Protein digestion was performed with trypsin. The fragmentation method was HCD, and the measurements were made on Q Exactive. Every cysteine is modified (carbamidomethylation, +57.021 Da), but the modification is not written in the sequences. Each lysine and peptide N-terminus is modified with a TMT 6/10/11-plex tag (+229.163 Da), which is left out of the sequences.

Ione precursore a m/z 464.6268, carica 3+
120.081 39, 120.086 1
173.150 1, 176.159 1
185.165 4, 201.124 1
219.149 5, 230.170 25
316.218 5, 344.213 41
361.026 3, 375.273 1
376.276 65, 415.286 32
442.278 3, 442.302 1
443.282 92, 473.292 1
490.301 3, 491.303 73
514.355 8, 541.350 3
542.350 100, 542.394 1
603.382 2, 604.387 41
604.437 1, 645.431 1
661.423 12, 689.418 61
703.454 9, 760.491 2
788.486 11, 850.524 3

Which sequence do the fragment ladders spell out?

Given a precursor m/z of 464.6268 and a charge of 3+, the neutral mass equals 1390.859 Da.

Start at 19.018 (water plus a proton) and follow the y series from the C-terminus:
y1 376.276: +357.258 = K(+229.16)
y2 491.303: +115.027 = D
y3 604.387: +113.084 = L/I
y4 703.454: +99.067 = V
y5 850.524: +147.070 = F
From the final y ion to the whole peptide (MH+): 541.34 = a gap, not read here

b ladder, starting at 1.007 for a proton, read from the N-terminus:
b1 344.213: +343.206 = N with the terminal +229.16
b2 443.282: +99.069 = V
b3 542.350: +99.068 = V
b4 689.418: +147.068 = F
b5 788.486: +99.068 = V
Delta (MH+ - H2O - last b): 585.37 = a gap, not read here

matched_peptide = NVVFVIDK; calculated_mass = 1390.859 Da. Telling L from I takes more than these masses.

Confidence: firm, 99%
What each peak is: 120.081 -> imm(F), 230.170 -> tag ion, 316.218 -> a1, 344.213 -> b1, 376.276 -> y1, 415.286 -> a2, 443.282 -> b2, 473.292 -> y2-18, 491.303 -> y2, 514.355 -> a3, 542.350 -> b3, 604.387 -> y3, 661.423 -> a4, 689.418 -> b4, 703.454 -> y4, 760.491 -> a5, 788.486 -> b5, 850.524 -> y5